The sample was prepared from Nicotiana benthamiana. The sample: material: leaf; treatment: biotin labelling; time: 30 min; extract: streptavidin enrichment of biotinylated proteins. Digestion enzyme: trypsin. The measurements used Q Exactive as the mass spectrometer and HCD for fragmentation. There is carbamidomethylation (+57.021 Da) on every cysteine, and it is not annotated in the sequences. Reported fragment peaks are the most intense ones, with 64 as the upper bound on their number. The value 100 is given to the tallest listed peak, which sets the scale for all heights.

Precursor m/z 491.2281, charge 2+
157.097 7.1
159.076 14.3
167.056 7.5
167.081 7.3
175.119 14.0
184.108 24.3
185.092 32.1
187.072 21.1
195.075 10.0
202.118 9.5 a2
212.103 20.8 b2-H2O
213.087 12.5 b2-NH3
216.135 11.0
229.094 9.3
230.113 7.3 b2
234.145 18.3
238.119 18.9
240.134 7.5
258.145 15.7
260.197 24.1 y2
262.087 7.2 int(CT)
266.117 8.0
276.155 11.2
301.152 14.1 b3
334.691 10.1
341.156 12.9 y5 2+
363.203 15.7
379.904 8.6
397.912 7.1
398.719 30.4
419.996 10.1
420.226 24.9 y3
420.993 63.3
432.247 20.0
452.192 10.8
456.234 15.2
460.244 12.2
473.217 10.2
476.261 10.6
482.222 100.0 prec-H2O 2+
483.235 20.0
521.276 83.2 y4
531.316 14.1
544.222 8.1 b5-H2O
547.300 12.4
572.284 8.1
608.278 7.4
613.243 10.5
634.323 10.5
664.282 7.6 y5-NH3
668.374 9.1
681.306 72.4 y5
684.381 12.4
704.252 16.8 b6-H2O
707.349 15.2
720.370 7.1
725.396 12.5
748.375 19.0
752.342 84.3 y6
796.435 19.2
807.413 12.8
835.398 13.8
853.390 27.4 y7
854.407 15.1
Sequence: QTACTCLK
Probability correct: 99%
Lower-ranked matches: none
Calculated mass: 980.4419 Da
Precursor mass error: -0.3 ppm
Bonds covered: 6 of 7
Looks chimeric with: ADAGHVGVEK/2 at m/z 491.75, with b2 at 187.072, y2 at 276.155, y4 at 432.247, b5 at 452.192, y5 at 531.316, b7 at 608.278, y6 at 668.374, b8 at 707.349, y7 at 725.396, y8 at 796.435